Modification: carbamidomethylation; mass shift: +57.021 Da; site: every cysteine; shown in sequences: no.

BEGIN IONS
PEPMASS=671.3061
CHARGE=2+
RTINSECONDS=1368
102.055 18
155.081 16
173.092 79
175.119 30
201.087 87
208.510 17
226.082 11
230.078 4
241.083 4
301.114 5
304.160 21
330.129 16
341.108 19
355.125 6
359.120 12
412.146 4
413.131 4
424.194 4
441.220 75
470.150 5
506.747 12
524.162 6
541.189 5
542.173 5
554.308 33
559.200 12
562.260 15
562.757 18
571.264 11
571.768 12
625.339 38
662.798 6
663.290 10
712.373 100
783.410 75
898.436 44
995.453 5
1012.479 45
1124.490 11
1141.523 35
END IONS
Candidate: AEENDASAIHER, probability 0.99
Chemical formula: C53H84N18O23
Calculated monoisotopic mass: 1340.5957 Da
Error: +1.5 ppm
Intensity explained: 91%
Bonds covered: 10 of 11
Protein: RNA helicase (RAM_05630, A0A9R0NS15)
Organism: Amycolatopsis mediterranei
Residues the ladder does not order: A1-E2
Labelled peaks:
712.373: y_6+
201.087: b_2+
173.092: a_2+
783.410: y_7+
441.220: y_3+
1012.479: y_9+
898.436: y_8+
625.339: y_5+
1141.523: y_10+
554.308: y_4+
175.119: y_1+
304.160: y_2+
341.108: int END-H2O
562.757: y_10-NH3++
102.055: Imm-E
330.129: b_3+
562.260: y_10-H2O++
571.768: y_10++ isotope
359.120: int END
559.200: b_5+
506.747: y_9++
571.264: y_10++
1124.490: y_10-NH3+
662.798: precursor-NH3++
995.453: y_9-NH3+
542.173: b_5-NH3+
301.114: int NDA
541.189: b_5-H2O+
230.078: int ND
424.194: y_3-NH3+

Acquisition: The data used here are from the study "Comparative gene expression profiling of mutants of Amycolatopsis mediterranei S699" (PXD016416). The sample derives from Amycolatopsis mediterranei S699. Cells lysed in SDS/DTT buffer with heat-freeze cycles and bead beating, acetone/TCA precipitation, trypsin digestion (in-solution or in-gel), nanoLC C18 reversed-phase with data-dependent MS/MS on an Orbitrap. Sample conditions: material: cells. Proteolysis was carried out with trypsin. Recorded on Q Exactive.